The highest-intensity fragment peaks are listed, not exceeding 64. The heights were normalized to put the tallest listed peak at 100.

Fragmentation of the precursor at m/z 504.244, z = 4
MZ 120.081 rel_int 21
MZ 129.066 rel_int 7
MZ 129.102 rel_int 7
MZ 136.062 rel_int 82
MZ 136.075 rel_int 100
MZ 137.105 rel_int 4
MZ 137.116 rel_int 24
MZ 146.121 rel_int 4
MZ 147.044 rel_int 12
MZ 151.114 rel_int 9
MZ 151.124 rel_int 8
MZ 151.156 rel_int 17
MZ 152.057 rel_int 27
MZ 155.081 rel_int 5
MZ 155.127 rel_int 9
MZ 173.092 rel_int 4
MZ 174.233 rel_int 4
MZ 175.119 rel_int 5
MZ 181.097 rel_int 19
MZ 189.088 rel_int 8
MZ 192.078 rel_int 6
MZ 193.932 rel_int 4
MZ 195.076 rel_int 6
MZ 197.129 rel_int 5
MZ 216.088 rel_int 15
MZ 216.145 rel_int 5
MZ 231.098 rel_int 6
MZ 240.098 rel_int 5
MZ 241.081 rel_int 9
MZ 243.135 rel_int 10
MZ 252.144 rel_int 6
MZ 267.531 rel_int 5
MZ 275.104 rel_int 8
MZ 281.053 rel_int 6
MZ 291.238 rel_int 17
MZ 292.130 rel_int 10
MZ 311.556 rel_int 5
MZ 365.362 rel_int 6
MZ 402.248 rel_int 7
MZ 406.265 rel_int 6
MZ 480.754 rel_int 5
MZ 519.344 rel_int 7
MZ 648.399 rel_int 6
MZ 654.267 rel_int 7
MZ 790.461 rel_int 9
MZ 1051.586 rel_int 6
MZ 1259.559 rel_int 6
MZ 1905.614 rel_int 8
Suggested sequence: YQEEFEHFQQELDK[Label:13C(6)15N(2)]K[Label:13C(6)15N(2)]
Conf.: secure
Mods: a heavy SILAC label on K14 and a heavy SILAC label on K15; Elemental formula: C78[13C]12H128N18[15N]4O30; Matched intensity: 38%; Backbone bonds with an ion: 7 of 14; From protein: Protein ERGIC-53 (LMAN1, P49257); Residues: 289-303; Observed mass: 2012.947 Da; Residues whose order the peaks leave open: Y1-Q2, E3-H7, F8-Q10
Identified fragments: {"155.127": "y1", "291.238": "y2", "146.121": "y2++", "406.265": "y3", "519.344": "y4", "648.399": "y5", "1051.586": "y8", "292.130": "b2", "137.116": "y1-H2O", "275.104": "b2-NH3", "120.081": "imm F", "136.075": "imm Y"}

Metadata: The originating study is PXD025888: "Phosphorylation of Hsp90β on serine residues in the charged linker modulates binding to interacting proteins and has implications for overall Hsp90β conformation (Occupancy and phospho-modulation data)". Source organism: Homo sapiens. The peptides were measured on Orbitrap Fusion.